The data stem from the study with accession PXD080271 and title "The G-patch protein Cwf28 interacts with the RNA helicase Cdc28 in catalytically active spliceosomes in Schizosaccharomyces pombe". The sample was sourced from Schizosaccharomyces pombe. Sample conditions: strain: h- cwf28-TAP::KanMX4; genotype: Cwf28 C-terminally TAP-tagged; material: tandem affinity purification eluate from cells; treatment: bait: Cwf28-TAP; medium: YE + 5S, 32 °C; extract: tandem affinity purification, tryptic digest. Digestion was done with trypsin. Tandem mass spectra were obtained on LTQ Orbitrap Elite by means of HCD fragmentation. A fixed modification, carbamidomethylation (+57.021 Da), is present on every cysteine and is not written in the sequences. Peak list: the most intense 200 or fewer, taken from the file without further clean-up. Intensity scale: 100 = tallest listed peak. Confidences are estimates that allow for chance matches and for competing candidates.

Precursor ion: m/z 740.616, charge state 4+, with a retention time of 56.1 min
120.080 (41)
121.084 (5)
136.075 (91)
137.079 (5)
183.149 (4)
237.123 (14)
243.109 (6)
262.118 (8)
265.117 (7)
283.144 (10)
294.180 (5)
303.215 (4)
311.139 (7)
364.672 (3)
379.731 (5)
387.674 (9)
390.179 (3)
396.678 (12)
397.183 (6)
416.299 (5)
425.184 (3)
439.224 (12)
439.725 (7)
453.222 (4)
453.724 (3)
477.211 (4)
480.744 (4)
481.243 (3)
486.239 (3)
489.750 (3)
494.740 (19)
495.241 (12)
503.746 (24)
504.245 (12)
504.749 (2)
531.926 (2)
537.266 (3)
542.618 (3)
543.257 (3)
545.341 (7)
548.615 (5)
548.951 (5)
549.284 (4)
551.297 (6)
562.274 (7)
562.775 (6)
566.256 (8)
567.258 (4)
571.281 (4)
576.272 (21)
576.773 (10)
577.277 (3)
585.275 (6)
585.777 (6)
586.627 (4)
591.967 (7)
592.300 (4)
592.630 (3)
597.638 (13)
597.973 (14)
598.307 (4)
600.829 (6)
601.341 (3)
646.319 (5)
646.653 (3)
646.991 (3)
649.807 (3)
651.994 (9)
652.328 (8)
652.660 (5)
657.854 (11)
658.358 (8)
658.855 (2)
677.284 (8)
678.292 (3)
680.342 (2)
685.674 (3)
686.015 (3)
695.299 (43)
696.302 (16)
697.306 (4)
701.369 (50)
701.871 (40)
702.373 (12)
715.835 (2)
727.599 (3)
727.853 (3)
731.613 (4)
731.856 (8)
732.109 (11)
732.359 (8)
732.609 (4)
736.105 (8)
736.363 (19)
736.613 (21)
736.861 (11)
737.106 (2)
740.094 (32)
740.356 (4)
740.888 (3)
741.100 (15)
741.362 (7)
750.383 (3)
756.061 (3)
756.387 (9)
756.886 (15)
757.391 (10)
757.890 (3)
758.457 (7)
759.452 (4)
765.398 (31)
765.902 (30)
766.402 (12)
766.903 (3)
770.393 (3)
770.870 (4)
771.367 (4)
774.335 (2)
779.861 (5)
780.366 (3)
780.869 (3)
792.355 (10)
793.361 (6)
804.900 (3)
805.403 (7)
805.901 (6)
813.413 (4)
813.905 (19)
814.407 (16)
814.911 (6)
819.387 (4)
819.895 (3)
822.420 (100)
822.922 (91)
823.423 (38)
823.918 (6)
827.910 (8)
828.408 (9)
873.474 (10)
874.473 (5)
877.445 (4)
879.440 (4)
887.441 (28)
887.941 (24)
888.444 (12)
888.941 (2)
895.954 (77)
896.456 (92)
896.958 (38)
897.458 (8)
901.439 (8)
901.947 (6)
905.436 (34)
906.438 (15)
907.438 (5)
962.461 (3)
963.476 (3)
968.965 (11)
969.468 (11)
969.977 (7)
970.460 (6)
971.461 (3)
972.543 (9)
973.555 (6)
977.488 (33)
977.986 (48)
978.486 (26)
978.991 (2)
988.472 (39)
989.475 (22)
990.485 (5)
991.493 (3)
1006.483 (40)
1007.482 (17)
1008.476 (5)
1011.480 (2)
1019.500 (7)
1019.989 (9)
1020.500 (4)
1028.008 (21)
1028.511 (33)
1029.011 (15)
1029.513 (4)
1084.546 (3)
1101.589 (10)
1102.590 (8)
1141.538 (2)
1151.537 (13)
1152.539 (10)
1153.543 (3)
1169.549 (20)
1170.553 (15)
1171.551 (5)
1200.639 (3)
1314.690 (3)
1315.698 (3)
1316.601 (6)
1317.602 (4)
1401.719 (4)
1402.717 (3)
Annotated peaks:
- 303.215: y2
- 416.299: y3
- 545.341: y4
- 758.457: y6
- 379.731: y6++
- 873.474: y7
- 972.543: y8
- 1101.589: y9
- 551.297: y9++
- 600.829: y10++
- 1314.690: y11
- 657.854: y11++
- 1401.719: y12
- 701.369: y12++
- 765.398: y13++
- 822.420: y14++
- 548.615: y14+++
- 895.954: y15++
- 597.638: y15+++
- 977.488: y16++
- 651.994: y16+++
- 1028.008: y17++
- 685.674: y17+++
- 1084.546: y18++
- 566.256: b5
- 695.299: b6
- 792.355: b7
- 396.678: b7++
- 905.436: b8
- 453.222: b8++
- 1006.483: b9
- 503.746: b9++
- 1169.549: b10
- 585.275: b10++
- 715.835: b12++
- 779.861: b13++
- 756.387: y13-H2O++
- 756.886: y13-NH3++
- 813.413: y14-H2O++
- 813.905: y14-NH3++
- 968.965: y16-NH3++
- 1019.500: y17-NH3++
- 477.211: b4-H2O
- 677.284: b6-H2O
- 774.335: b7-H2O
- 387.674: b7-H2O++
- 988.472: b9-H2O
- 494.740: b9-H2O++
- 1151.537: b10-H2O
- 576.272: b10-H2O++
- 649.807: b11-H2O++
- 877.445: a8
- 978.486: a9
- 736.363: prec-NH3++++
- 237.123: int TY-CO
- 243.109: int NQ
- 262.118: int FN
- 265.117: int TY
- 283.144: int YF-CO
- 311.139: int YF
- 390.179: int FNQ
- 425.184: int YFN
- 120.080: imm(F)
- 136.075: imm(Y)
- 121.084: imm(F) 13C
- 137.079: imm(Y) 13C
- 397.183: b7++ 13C
- 453.724: b8++ 13C
- 495.241: b9-H2O++ 13C
- 504.245: b9++ 13C
- 504.749: b9++ 13C2
- 548.951: y14+++ 13C
- 549.284: y14+++ 13C2
- 567.258: b5 13C
- 576.773: b10-H2O++ 13C
- 577.277: b10-H2O++ 13C2
- 585.777: b10++ 13C
- 597.973: y15+++ 13C
- 598.307: y15+++ 13C2
- 652.328: y16+++ 13C
- 652.660: y16+++ 13C2
- 658.358: y11++ 13C
- 658.855: y11++ 13C2
- 678.292: b6-H2O 13C
- 686.015: y17+++ 13C
- 696.302: b6 13C
- 697.306: b6 13C2
- 701.871: y12++ 13C
- 702.373: y12++ 13C2
- 736.613: prec-NH3++++ 13C
- 736.861: prec-NH3++++ 13C2
- 737.106: prec-NH3++++ 13C3
- 757.391: y13-NH3++ 13C
- 757.890: y13-NH3++ 13C2
- 765.902: y13++ 13C
- 766.402: y13++ 13C2
- 766.903: y13++ 13C3
- 780.366: b13++ 13C
- 780.869: b13++ 13C2
- 793.361: b7 13C
- 814.407: y14-NH3++ 13C
- 814.911: y14-NH3++ 13C2
- 822.922: y14++ 13C
- 823.423: y14++ 13C2
- 823.918: y14++ 13C3
- 874.473: y7 13C
- 896.456: y15++ 13C
- 896.958: y15++ 13C2
- 897.458: y15++ 13C3
- 906.438: b8 13C
- 907.438: b8 13C2
- 969.468: y16-NH3++ 13C
- 969.977: y16-NH3++ 13C2
- 973.555: y8 13C
- 977.986: y16++ 13C
- 989.475: b9-H2O 13C
- 990.485: b9-H2O 13C2
- 991.493: b9-H2O 13C3
- 1007.482: b9 13C
- 1028.511: y17++ 13C
- 1029.011: y17++ 13C2
- 1029.513: y17++ 13C3
- 1102.590: y9 13C
- 1152.539: b10-H2O 13C
- 1153.543: b10-H2O 13C2
- 1170.553: b10 13C
- 1171.551: b10 13C2
- 1315.698: y11 13C
- 1402.717: y12 13C
Plausible peptides:
- EDLHAEPLTYFNQSNVEVDNVELRK (99%)
Modified residues: none
Calculated mass: 2958.4359 Da
Measured neutral mass: 2958.435 Da